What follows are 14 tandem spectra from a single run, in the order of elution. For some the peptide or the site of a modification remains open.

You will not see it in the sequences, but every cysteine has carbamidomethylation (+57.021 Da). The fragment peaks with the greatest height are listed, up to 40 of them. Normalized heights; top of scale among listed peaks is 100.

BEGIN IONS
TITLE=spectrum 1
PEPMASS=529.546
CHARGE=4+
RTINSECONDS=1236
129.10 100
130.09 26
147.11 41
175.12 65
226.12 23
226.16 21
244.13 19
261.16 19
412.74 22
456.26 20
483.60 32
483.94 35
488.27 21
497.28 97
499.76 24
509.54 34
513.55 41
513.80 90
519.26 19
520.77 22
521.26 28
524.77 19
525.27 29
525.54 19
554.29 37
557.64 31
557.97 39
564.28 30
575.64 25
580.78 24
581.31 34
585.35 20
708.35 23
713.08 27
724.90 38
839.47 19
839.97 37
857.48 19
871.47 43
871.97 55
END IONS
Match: RLM[+15.9949]HIHENRPGVLTALNK, probability 90%
Annotated peaks:
* 147.11 = y1
* 261.16 = y2
* 724.90 = y13(2+)
* 483.60 = y13(3+)
* 554.29 = b4
* 557.64 = b14(3+)
* 871.47 = b15(2+)
* 581.31 = b15(3+)
* 129.10 = y1-18
* 130.09 = y1-17
* 244.13 = y2-17
* 513.55 = precursor-64(4+)
* 483.94 = y13(3+) isotope
* 513.80 = precursor-64(4+) isotope
* 557.97 = b14(3+) isotope
* 871.97 = b15(2+) isotope

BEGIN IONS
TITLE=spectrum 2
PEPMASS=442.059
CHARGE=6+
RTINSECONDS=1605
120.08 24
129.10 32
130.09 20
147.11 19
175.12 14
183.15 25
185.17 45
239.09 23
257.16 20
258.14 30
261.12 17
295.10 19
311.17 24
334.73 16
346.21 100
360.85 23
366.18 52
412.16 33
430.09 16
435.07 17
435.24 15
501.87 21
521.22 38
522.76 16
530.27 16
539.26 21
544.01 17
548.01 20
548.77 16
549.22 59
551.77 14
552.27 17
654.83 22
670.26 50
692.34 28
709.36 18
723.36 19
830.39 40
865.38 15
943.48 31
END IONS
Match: [-17.0265]-QYHHPLAIHLDHHTKFDDIAQK, probability 90%
Annotated peaks:
* 147.11 = y1
* 346.21 = y3
* 412.16 = b3
* 549.22 = b4
* 830.39 = b7
* 943.48 = b8
* 360.85 = b9(3+)
* 654.83 = b11(2+)
* 723.36 = b12(2+)
* 129.10 = y1-18
* 130.09 = y1-17
* 257.16 = y2-18
* 258.14 = y2-17
* 521.22 = a4
* 530.27 = precursor(5+)
* 120.08 = imm F

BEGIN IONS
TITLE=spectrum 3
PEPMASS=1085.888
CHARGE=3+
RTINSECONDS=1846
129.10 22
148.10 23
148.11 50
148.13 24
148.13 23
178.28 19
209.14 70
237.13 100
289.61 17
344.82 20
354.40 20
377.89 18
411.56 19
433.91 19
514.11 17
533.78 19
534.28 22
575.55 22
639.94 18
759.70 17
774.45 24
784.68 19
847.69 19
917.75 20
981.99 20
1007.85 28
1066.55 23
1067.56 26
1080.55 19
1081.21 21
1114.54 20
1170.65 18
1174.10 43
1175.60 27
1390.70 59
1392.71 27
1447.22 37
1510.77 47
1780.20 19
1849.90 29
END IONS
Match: HVKVETTDGVVQLSGTVDSQAQSDRAESIAK, probability 60%
Annotated peaks:
* 774.45 = y7
* 1175.60 = y11
* 1390.70 = y13
* 1849.90 = y18
* 981.99 = y19(2+)
* 237.13 = b2
* 1066.55 = b10
* 533.78 = b10(2+)
* 129.10 = y1-18
* 209.14 = a2
* 534.28 = b10(2+) isotope
* 1067.56 = b10 isotope

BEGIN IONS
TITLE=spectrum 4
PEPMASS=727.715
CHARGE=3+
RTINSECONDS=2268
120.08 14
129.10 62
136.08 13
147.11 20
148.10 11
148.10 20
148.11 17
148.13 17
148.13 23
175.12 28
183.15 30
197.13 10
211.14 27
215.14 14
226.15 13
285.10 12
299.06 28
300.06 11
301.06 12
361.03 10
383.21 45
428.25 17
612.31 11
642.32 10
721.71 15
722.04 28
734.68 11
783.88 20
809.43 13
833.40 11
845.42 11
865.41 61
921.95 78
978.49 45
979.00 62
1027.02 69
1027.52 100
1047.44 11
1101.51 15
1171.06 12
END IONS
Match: KPIIYDVETLRDGNSFSAR, probability 90%
Annotated peaks:
* 175.12 = y1
* 612.31 = y11(2+)
* 783.88 = y14(2+)
* 865.41 = y15(2+)
* 921.95 = y16(2+)
* 978.49 = y17(2+)
* 1027.02 = y18(2+)
* 226.15 = b2
* 721.71 = precursor-18(3+)
* 722.04 = precursor-17(3+)
* 120.08 = imm F
* 136.08 = imm Y
* 979.00 = y17(2+) isotope
* 1027.52 = y18(2+) isotope

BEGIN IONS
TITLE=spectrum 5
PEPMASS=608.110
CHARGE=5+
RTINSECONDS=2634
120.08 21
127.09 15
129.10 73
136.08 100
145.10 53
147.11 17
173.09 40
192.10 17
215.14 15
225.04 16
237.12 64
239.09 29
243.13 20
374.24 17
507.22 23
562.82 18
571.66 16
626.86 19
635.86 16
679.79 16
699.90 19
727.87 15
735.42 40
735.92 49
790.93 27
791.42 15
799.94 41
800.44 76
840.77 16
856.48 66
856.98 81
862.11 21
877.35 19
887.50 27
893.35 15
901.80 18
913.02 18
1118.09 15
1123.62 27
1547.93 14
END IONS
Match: ATYTQTHM[+15.9949]DFIIEAFKHVKENAANIK, probability 90%
Annotated peaks:
* 147.11 = y1
* 374.24 = y3
* 887.50 = y8
* 1123.62 = y10
* 699.90 = y12(2+)
* 735.42 = y13(2+)
* 799.94 = y14(2+)
* 856.48 = y15(2+)
* 913.02 = y16(2+)
* 173.09 = b2
* 129.10 = y1-18
* 790.93 = y14-18(2+)
* 791.42 = y14-17(2+)
* 145.10 = a2
* 215.14 = internal IE-28
* 243.13 = internal IE
* 120.08 = imm F
* 136.08 = imm Y
* 735.92 = y13(2+) isotope
* 800.44 = y14(2+) isotope
* 856.98 = y15(2+) isotope

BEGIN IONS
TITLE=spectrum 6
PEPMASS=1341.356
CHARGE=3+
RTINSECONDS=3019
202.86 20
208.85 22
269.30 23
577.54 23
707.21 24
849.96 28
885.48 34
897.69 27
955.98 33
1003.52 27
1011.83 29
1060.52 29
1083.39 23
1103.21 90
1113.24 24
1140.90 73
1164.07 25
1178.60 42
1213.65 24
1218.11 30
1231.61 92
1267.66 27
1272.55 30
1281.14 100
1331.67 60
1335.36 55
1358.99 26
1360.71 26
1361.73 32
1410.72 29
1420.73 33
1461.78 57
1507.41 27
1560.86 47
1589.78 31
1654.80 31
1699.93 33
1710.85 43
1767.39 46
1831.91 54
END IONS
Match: VKESLEQRPDVEQADVSITEAHVTGTASAEQLIETIK, probability 60%
Annotated peaks:
* 1461.78 = y14
* 1560.86 = y15
* 1420.73 = y27(2+)
* 1410.72 = b12
* 955.98 = b17(2+)
* 1231.61 = b22(2+)
* 1281.14 = b23(2+)
* 1331.67 = b24(2+)
* 1589.78 = b30(2+)
* 1003.52 = b18-18(2+)
* 1335.36 = precursor-18(3+)

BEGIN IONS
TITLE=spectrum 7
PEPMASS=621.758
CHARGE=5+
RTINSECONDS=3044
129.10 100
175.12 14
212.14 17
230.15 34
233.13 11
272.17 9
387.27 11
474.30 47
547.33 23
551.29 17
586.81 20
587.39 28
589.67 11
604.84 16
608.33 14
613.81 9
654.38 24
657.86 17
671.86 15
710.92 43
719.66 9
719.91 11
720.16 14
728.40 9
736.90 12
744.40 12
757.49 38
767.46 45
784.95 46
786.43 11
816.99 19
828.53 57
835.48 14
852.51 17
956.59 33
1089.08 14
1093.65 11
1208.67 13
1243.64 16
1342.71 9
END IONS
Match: TKPYVRLDKNDAAVLLVDHQAGLLSLVR, probability 99%
Annotated peaks:
* 175.12 = y1
* 387.27 = y3
* 474.30 = y4
* 587.39 = y5
* 757.49 = y7
* 828.53 = y8
* 956.59 = y9
* 1093.65 = y10
* 547.33 = y10(2+)
* 1208.67 = y11
* 604.84 = y11(2+)
* 654.38 = y12(2+)
* 710.92 = y13(2+)
* 767.46 = y14(2+)
* 816.99 = y15(2+)
* 852.51 = y16(2+)
* 230.15 = b2
* 736.90 = b13(2+)
* 786.43 = b14(2+)
* 212.14 = b2-18
* 728.40 = b6-17
* 744.40 = internal PYVRLD

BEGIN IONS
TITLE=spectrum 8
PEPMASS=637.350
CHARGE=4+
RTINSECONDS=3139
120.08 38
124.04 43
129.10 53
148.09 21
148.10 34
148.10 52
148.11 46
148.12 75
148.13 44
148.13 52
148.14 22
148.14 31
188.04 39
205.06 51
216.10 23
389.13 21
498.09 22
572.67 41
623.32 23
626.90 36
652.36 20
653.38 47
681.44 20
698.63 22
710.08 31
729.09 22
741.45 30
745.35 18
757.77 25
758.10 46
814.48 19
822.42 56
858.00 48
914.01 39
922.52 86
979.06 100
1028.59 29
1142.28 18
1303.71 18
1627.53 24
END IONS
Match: GM[+15.9949]ASGAVIESFLDKGRGPVATVLVR, probability 90%
Annotated peaks:
* 626.90 = y12(2+)
* 814.48 = y15(2+)
* 858.00 = y16(2+)
* 922.52 = y17(2+)
* 979.06 = y18(2+)
* 1028.59 = y19(2+)
* 757.77 = y22(3+)
* 205.06 = b2
* 914.01 = y17-17(2+)
* 216.10 = internal ASG
* 120.08 = imm F
* 758.10 = y22(3+) isotope

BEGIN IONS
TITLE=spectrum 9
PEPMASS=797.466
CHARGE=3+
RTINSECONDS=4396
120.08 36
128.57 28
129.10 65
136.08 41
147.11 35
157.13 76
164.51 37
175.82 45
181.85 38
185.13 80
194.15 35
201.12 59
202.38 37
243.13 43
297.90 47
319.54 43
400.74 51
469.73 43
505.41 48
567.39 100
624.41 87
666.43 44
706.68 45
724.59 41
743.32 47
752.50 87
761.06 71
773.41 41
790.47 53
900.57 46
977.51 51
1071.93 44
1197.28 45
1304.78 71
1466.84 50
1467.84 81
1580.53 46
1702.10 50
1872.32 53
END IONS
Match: IAAGASLVQIYSGFIFKGPPLIK, probability 90%
Annotated peaks:
* 147.11 = y1
* 567.39 = y5
* 624.41 = y6
* 752.50 = y7
* 1466.84 = y13
* 790.47 = y14(2+)
* 185.13 = b2
* 129.10 = y1-18
* 157.13 = a2
* 120.08 = imm F
* 136.08 = imm Y
* 1467.84 = y13 isotope

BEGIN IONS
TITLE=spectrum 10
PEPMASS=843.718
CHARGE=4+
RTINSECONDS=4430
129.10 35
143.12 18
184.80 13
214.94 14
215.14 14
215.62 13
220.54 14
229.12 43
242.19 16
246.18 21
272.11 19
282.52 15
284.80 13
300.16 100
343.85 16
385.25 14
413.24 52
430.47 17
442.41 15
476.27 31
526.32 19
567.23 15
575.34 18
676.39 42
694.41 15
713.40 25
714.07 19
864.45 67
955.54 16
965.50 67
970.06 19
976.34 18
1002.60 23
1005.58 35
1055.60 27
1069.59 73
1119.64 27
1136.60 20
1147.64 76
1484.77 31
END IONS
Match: IDAIIKPFKLDDVREALAEVGITGMTVTEVK, probability 90%
Annotated peaks:
* 246.18 = y2
* 476.27 = y4
* 575.34 = y5
* 676.39 = y6
* 864.45 = y8
* 965.50 = y9
* 229.12 = b2
* 300.16 = b3
* 413.24 = b4
* 526.32 = b5
* 1069.59 = b19(2+)
* 713.40 = b19(3+)
* 1147.64 = b21(2+)
* 129.10 = y1-18
* 385.25 = a4
* 215.14 = internal IT
* 242.19 = internal IK

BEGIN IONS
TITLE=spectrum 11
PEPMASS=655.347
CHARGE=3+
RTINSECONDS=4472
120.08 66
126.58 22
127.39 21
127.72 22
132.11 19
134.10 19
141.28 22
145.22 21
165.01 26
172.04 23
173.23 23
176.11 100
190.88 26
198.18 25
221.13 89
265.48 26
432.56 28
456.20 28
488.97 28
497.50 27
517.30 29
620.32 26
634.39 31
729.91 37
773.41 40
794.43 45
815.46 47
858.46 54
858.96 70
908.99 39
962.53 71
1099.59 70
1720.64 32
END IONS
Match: FTGAEFIVHFLEQQGIK, probability 90%
Annotated peaks:
* 815.46 = y7
* 962.53 = y8
* 1099.59 = y9
* 729.91 = y12(2+)
* 794.43 = y13(2+)
* 858.46 = y15(2+)
* 908.99 = y16(2+)
* 221.13 = a2
* 120.08 = imm F
* 858.96 = y15(2+) isotope

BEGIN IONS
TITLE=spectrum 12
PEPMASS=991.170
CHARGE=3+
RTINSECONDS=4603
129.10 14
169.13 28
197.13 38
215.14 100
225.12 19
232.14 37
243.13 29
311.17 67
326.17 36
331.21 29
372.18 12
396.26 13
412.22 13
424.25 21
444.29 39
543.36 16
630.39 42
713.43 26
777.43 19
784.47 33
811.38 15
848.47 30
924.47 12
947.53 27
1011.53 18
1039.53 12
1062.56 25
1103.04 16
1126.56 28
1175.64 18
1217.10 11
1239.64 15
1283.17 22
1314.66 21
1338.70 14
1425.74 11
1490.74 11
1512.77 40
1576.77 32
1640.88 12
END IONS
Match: EITPVNIEEELKSSYLDYAM[+15.9949]SVIVGR, probability 99%
Annotated peaks:
* 232.14 = y2
* 331.21 = y3
* 444.29 = y4
* 543.36 = y5
* 630.39 = y6
* 777.43 = y7
* 848.47 = y8
* 1011.53 = y9
* 1126.56 = y10
* 1239.64 = y11
* 1576.77 = y14
* 1103.04 = y19(2+)
* 1314.66 = y23(2+)
* 243.13 = b2
* 713.43 = y7-64
* 784.47 = y8-64
* 947.53 = y9-64
* 1062.56 = y10-64
* 1175.64 = y11-64
* 1338.70 = y12-64
* 1425.74 = y13-64
* 1512.77 = y14-64
* 225.12 = b2-18
* 326.17 = b3-18
* 215.14 = a2
* 169.13 = internal PV-28
* 197.13 = internal PV
* 311.17 = internal PVN
* 372.18 = internal IEE
* 412.22 = internal TPVN
* 424.25 = internal PVNI

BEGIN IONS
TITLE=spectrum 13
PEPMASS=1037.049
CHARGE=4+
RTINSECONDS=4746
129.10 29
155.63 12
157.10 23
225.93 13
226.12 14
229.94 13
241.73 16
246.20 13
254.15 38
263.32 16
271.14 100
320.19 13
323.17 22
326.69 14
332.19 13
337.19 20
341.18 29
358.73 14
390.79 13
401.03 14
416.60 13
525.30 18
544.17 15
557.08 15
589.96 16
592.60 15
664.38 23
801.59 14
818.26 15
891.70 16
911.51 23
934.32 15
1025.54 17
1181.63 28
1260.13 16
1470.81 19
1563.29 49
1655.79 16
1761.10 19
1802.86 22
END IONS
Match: GVNLPGVSIALPALAEKDKQDLIFGCEQGVDFVAASFIR, probability 60%
Annotated peaks:
* 664.38 = y6
* 1025.54 = y9
* 1181.63 = y11
* 1655.79 = y15
* 1802.86 = y16
* 157.10 = b2
* 271.14 = b3
* 129.10 = a2
* 254.15 = internal PGV
* 341.18 = internal PGVS
* 525.30 = internal PGVSIA

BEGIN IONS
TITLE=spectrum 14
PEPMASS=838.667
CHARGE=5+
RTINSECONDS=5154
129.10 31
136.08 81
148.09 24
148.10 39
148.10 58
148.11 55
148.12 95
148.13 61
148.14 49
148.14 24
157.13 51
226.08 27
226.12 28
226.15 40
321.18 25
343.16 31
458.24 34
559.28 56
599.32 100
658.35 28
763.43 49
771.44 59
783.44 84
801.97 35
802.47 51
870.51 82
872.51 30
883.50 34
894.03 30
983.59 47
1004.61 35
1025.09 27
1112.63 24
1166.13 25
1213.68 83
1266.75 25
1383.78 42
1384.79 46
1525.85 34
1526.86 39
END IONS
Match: AIPKEMLPLVDKPLIQYVVNECIAAGITEIVLVTHSSK, probability 90%
Annotated peaks:
* 321.18 = y3
* 458.24 = y4
* 559.28 = y5
* 658.35 = y6
* 771.44 = y7
* 870.51 = y8
* 983.59 = y9
* 1112.63 = y10
* 1213.68 = y11
* 1383.78 = y13
* 1525.85 = y15
* 763.43 = y15(2+)
* 783.44 = b7
* 894.03 = b16(2+)
* 1025.09 = b18(2+)
* 129.10 = y1-18
* 157.13 = a2
* 226.15 = internal PK
* 343.16 = internal VNE
* 599.32 = internal PKEML
* 136.08 = imm Y
* 1384.79 = y13 isotope

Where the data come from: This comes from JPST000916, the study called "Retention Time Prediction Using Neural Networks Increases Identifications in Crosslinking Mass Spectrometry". Organism of origin: Escherichia coli. Sample conditions: material: Fanconi anaemia monoubiquitin ligase complex; extract: SCX fractionation; fraction: SCX 25 to 28. enzyme=trypsin. Instrument = Q Exactive.